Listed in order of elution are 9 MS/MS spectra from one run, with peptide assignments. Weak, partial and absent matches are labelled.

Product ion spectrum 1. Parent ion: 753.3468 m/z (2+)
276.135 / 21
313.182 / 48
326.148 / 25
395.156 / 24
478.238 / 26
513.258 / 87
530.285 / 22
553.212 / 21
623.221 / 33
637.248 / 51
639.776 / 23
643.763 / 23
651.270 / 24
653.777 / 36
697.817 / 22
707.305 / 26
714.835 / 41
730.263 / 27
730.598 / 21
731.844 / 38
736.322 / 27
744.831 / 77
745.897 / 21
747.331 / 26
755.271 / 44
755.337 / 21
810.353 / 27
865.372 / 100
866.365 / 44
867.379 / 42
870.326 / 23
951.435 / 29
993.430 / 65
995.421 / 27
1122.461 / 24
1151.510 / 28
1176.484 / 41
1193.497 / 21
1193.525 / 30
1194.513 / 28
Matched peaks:
| m/z | ion |
|---|---|
| 637.248 | y5 |
| 865.372 | y7 |
| 993.430 | y8 |
| 1122.461 | y9 |
| 1193.497 | y10 |
| 313.182 | b3 |
| 513.258 | b5 |
| 1176.484 | y10-NH3 |
| 744.831 | p-NH3(2+) |
Likeliest peptide: ALQAEQGK[Carbamyl]SDMER (possible, 40%); alternatively none of these (possible, 60%)

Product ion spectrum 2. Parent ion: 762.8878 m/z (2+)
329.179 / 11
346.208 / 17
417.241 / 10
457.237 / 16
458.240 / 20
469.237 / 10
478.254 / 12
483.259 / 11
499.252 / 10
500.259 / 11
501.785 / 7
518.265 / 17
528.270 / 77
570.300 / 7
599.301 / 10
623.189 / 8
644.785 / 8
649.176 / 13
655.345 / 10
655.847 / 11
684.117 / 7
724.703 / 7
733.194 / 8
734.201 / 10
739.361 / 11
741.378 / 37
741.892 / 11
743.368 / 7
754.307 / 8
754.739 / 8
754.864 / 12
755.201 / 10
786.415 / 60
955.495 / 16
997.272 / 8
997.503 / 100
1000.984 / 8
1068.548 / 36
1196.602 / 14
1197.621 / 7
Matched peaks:
| m/z | ion |
|---|---|
| 518.265 | y4 |
| 786.415 | y6 |
| 997.503 | y8 |
| 499.252 | y8(2+) |
| 1068.548 | y9 |
| 1196.602 | y10 |
| 655.345 | y11(2+) |
| 329.179 | b3 |
| 457.237 | b4 |
| 528.270 | b5 |
| 739.361 | b7 |
| 500.259 | y4-H2O |
| 655.847 | y11(2+) iso1 |
Likeliest peptide: SQIQAPNPK[Carbamyl]QQSR (probable, 85%); alternatively none of these (unlikely, 15%)
Mods: carbamylation on K9 | Theoretical neutral mass: 1523.7805 Da | Intensity explained: 56% | Cleavages seen: 6 of 12

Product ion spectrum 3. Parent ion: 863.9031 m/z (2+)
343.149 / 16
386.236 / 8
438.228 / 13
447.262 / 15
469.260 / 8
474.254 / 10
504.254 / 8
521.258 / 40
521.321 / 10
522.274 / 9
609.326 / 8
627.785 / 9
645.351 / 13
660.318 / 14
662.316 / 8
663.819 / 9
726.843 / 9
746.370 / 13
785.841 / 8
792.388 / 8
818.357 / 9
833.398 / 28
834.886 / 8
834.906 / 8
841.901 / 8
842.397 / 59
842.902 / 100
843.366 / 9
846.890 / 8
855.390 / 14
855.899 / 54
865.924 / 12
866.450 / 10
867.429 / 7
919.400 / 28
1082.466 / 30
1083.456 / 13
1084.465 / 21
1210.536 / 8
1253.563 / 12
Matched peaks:
| m/z | ion |
|---|---|
| 818.357 | y7 |
| 919.400 | y8 |
| 1082.466 | y9 |
| 1253.563 | y10 |
| 474.254 | b5 |
| 645.351 | b6 |
| 855.390 | p-NH3(2+) |
Likeliest peptide: TGTTLK[Carbamyl]YTC[Carbamidomethyl]HPGYGK (possible, 40%); alternatively none of these (possible, 60%)

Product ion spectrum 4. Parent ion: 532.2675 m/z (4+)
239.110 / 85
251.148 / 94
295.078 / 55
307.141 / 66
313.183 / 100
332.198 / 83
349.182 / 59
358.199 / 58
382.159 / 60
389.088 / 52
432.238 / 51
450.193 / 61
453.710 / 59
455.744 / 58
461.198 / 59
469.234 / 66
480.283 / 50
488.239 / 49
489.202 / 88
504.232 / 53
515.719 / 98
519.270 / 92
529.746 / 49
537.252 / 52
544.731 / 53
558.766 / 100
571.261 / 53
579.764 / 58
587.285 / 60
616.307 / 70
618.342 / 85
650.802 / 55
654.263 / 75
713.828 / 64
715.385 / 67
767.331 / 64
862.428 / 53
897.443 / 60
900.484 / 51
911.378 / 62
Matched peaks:
| m/z | ion |
|---|---|
| 432.238 | y4 |
| 519.270 | y5 |
| 618.342 | y6 |
| 715.385 | y7 |
| 358.199 | y7(2+) |
| 251.148 | b2 |
| 767.331 | b6 |
| 313.183 | y3-H2O |
Likeliest peptide: LHTHYDHVSALHPVSTPSK (probable, 90%)
Mods: none | Theoretical neutral mass: 2125.0705 Da | Intensity explained: 23% | Cleavages seen: 6 of 18 | Specificity: one end was not made by the enzyme

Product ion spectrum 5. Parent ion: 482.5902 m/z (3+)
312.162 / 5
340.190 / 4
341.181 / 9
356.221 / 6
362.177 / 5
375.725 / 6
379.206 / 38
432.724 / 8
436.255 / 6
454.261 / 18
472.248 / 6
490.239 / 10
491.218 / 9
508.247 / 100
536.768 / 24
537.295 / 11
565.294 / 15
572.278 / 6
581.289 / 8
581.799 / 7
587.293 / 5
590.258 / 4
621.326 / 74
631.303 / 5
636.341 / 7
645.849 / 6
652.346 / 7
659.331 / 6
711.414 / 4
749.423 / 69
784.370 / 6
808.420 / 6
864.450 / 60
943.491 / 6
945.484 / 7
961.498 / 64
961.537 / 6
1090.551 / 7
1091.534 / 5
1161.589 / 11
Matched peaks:
| m/z | ion |
|---|---|
| 379.206 | y3 |
| 508.247 | y4 |
| 621.326 | y5 |
| 749.423 | y6 |
| 864.450 | y7 |
| 432.724 | y7(2+) |
| 961.498 | y8 |
| 1090.551 | y9 |
| 1161.589 | y10 |
| 581.289 | y10(2+) |
| 356.221 | b3 |
| 636.341 | b11(2+) |
| 362.177 | y3-NH3 |
| 490.239 | y4-H2O |
| 491.218 | y4-NH3 |
| 943.491 | y8-H2O |
| 472.248 | y8-H2O(2+) |
| 536.768 | y9-H2O(2+) |
| 572.278 | y10-H2O(2+) |
| 565.294 | b5-NH3 |
| 808.420 | b7-NH3 |
| 341.181 | internal PDK |
| 454.261 | internal PDKI |
Likeliest peptide: IK[Carbamyl]AEPDKIEGFR (possible, 50%); alternatively [Carbamyl]-IKAEPDKIEGFR (possible, 40%)
Positional isomers that this scan does not fully resolve.

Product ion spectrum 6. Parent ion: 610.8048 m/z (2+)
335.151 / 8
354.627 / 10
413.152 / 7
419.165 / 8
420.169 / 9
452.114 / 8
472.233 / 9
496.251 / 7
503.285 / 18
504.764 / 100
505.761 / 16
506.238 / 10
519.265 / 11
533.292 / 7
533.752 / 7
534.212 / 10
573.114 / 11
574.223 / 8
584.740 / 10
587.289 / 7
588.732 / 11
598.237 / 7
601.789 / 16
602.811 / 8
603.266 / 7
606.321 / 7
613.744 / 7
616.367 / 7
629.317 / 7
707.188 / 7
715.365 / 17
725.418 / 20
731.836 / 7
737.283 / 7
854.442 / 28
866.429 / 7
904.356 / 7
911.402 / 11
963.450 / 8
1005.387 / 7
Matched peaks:
| m/z | ion |
|---|---|
| 503.285 | y4 |
| 715.365 | y6 |
| 504.764 | y8(2+) |
| 506.238 | b4 |
| 854.442 | y7-NH3 |
| 496.251 | y8-NH3(2+) |
Likeliest peptide: PDHRPDQISR (possible, 40%); alternatively none of these (possible, 60%)

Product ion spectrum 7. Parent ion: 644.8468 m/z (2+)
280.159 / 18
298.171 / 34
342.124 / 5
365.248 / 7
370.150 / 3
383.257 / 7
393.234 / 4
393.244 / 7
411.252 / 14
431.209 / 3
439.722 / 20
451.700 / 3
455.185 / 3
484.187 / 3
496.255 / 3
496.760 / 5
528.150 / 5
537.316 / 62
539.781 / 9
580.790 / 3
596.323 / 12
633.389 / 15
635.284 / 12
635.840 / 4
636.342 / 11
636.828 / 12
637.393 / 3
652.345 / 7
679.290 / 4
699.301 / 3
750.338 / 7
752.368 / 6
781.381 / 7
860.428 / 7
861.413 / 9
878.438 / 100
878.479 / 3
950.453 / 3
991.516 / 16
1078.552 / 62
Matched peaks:
| m/z | ion |
|---|---|
| 537.316 | y4 |
| 652.345 | y5 |
| 781.381 | y6 |
| 878.438 | y7 |
| 439.722 | y7(2+) |
| 991.516 | y8 |
| 496.255 | y8(2+) |
| 1078.552 | y9 |
| 539.781 | y9(2+) |
| 596.323 | y10(2+) |
| 298.171 | b3 |
| 411.252 | b4 |
| 752.368 | b7 |
| 860.428 | y7-H2O |
| 861.413 | y7-NH3 |
| 431.209 | y7-NH3(2+) |
| 280.159 | b3-H2O |
| 393.244 | b4-H2O |
| 383.257 | a4 |
| 635.840 | p-H2O(2+) |
| 636.342 | p-NH3(2+) |
| 342.124 | internal PED |
| 635.284 | internal PEDHR |
Likeliest peptide: PISLPEDHRPK (confident, 99%)
Mods: none | Theoretical neutral mass: 1287.6935 Da | Intensity explained: 84% | Cleavages seen: 7 of 10 | Specificity: one end was not made by the enzyme

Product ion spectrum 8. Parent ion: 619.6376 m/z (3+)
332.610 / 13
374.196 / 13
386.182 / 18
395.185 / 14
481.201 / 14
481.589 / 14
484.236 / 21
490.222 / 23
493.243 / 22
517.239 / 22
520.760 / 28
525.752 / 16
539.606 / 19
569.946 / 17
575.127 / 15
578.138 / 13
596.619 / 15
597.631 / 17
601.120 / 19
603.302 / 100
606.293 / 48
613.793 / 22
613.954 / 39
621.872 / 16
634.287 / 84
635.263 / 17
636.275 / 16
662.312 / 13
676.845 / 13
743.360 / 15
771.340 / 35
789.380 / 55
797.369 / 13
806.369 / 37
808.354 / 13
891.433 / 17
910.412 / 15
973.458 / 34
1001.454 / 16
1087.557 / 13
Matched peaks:
| m/z | ion |
|---|---|
| 490.222 | y4 |
| 603.302 | y5 |
| 789.380 | y6 |
| 973.458 | y8 |
| 634.287 | b5 |
| 771.340 | b6 |
| 386.182 | b6(2+) |
| 484.236 | b8(2+) |
| 806.369 | b13(2+) |
| 525.752 | b9-H2O(2+) |
| 797.369 | b13-H2O(2+) |
| 606.293 | a5 |
| 613.954 | p-NH3(3+) |
Likeliest peptide: RDTFNHLT[Dehydrated]TWLEDAR (possible, 50%); alternatively RDTFNHLTT[Dehydrated]WLEDAR (unlikely, 35%)
Positional isomers that this scan does not fully resolve.

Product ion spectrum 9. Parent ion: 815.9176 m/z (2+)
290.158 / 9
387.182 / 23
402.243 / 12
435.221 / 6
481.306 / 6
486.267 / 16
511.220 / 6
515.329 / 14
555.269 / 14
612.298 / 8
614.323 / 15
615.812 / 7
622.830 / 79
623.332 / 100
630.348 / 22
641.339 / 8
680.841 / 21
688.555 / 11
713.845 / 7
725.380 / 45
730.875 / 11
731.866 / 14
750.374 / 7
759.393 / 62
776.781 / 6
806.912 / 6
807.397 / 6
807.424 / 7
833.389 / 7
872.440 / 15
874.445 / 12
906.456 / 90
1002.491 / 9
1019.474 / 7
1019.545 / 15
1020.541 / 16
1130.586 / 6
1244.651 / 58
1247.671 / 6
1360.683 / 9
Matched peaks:
| m/z | ion |
|---|---|
| 402.243 | y3 |
| 515.329 | y4 |
| 630.348 | y5 |
| 759.393 | y6 |
| 906.456 | y7 |
| 1019.545 | y8 |
| 1244.651 | y10 |
| 622.830 | y10(2+) |
| 730.875 | y12(2+) |
| 387.182 | b4 |
| 612.298 | b6 |
| 725.380 | b7 |
| 872.440 | b8 |
| 1130.586 | y9-NH3 |
| 614.323 | y10-NH3(2+) |
| 806.912 | p-H2O(2+) |
| 807.424 | p-NH3(2+) |
| 486.267 | internal PQLF |
| 623.332 | y10(2+) iso1 |
| 1020.541 | y8 iso1 |
Likeliest peptide: GITDPQLFEDLINR (confident, 99%)
Mods: none | Theoretical neutral mass: 1629.8362 Da | Intensity explained: 78% | Cleavages seen: 8 of 13 | Specificity: one end was not made by the enzyme

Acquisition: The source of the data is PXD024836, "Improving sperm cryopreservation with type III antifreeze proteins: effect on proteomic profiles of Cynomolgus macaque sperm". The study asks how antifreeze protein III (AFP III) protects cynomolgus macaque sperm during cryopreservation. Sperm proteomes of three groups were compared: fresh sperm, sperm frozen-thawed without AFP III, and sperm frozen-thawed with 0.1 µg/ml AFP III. Recorded for this sample: organism: Macaca fascicularis; material: sperm. Enzyme used for proteolysis: trypsin. Tandem mass spectra were obtained on timsTOF Pro.